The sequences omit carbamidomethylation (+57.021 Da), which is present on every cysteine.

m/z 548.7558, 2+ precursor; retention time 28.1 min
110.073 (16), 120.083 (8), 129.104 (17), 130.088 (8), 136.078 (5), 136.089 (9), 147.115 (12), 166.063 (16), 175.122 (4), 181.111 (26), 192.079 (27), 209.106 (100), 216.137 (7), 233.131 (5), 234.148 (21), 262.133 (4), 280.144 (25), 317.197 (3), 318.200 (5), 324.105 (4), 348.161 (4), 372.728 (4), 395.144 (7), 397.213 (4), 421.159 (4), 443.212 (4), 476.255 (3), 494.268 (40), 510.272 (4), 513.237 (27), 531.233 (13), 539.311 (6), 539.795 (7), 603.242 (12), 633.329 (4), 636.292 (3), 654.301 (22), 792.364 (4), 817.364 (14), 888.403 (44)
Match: unassigned

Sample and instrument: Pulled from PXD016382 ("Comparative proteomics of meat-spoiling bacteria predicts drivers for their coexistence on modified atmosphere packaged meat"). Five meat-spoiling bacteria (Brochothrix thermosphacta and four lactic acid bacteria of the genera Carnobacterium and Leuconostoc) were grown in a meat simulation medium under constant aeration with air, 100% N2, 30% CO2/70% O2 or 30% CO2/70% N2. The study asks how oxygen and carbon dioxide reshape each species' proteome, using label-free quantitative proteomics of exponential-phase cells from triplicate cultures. Protease: trypsin. Tandem mass spectra were obtained on Q Exactive HF-X by means of HCD fragmentation.